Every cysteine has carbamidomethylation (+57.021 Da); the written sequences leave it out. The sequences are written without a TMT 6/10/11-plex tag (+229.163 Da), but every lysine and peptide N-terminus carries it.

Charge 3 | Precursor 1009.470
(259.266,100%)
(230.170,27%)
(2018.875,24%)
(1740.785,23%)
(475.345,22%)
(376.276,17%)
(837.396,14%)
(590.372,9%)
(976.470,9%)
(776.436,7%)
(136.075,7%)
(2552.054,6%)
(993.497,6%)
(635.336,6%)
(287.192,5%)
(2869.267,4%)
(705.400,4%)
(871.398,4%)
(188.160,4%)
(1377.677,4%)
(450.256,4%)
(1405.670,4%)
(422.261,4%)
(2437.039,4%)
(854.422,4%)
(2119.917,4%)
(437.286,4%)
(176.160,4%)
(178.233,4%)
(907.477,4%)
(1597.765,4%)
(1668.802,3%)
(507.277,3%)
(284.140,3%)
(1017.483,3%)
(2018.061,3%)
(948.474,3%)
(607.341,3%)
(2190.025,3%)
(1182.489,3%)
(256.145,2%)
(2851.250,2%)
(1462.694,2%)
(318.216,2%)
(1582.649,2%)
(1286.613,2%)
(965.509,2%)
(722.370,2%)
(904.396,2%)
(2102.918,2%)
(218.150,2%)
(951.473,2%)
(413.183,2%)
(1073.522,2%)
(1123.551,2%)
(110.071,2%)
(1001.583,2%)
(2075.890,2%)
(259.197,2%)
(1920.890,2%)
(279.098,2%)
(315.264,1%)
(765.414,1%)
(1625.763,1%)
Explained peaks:
- Y immonium, 136.08
- cleaved tag, 230.17
- int(PW-CO), 256.15
- a1, 259.20
- int(YD), 279.10
- int(PW), 284.14
- b1, 287.19
- y1, 376.28
- int(PWE), 413.18
- a2, 422.26
- b2, 450.26
- y2, 475.35
- b3, 507.28
- y3, 590.37
- a4, 607.34
- b4, 635.34
- y4, 705.40
- b5, 722.37
- y5, 776.44
- b6, 837.40
- y6, 907.48
- b7-NH3, 976.47
- b7, 993.50
- b8-NH3, 1073.52
- y8, 1123.55
- y9, 1286.61
- a10, 1377.68
- b10, 1405.67
- b11, 1462.69
- a12, 1597.77
- b12, 1625.76
- b13, 1740.79
- b15, 2018.88
- b16, 2119.92
- b19, 2437.04
- b20, 2552.05
Best match: GYGQSDRPWEGYDYDTMADDVK (99%)
Mods: only the fixed ones
Elemental formula: C127[13C]8H194N30[15N]2O45S
Calculated mass: 3025.3806 Da
Backbone bonds with an ion: 19 of 21
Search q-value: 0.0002
Observed mass: 3025.388 Da
Order taken from the database: P8-E10

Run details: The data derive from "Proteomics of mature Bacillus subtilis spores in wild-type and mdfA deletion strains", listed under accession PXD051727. The sample under study is from Bacillus subtilis PY79. Experimental condition: strain: PY79; material: mature spores; extract: high pH reversed-phase peptide fraction; fraction: 2. Protein cleavage by trypsin. The instrument used was Orbitrap Fusion.